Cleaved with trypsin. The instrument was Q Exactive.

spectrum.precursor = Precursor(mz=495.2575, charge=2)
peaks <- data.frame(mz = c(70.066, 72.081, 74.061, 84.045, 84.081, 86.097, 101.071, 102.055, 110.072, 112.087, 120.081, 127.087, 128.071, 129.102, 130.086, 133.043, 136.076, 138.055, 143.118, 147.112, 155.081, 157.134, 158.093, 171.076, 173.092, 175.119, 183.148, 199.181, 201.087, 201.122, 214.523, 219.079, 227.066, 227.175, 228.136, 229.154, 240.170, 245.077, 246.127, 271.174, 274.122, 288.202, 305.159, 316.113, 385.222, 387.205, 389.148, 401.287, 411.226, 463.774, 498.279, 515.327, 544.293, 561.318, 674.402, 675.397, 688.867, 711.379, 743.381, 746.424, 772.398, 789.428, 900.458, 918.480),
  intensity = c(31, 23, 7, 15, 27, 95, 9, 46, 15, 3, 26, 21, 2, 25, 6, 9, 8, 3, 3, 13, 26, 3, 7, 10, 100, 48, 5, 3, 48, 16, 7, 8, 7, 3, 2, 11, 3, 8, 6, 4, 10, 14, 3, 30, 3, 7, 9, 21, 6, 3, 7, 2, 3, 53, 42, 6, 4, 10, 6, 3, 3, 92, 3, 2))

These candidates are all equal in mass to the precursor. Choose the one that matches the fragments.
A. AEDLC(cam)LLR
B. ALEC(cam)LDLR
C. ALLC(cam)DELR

Option A: AEDLC(cam)LLR.

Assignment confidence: very strong
Matched peaks:
175.119	y1
288.202	y2
401.287	y3
561.318	y4
674.402	y5
789.428	y6
201.087	b2
316.113	b3
158.093	y1-NH3
271.174	y2-NH3
544.293	y4-NH3
772.398	y6-NH3
900.458	y7-H2O
173.092	a2
199.181	internal LL-CO
227.066	internal ED-H2O
227.175	internal LL
245.077	internal ED
246.127	internal LC(cam)-CO
274.122	internal LC(cam)
387.205	internal LC(cam)L
389.148	internal DLC(cam)
84.045	imm E-H2O
86.097	imm L/I
102.055	imm E
112.087	imm R-NH3
133.043	imm C(cam)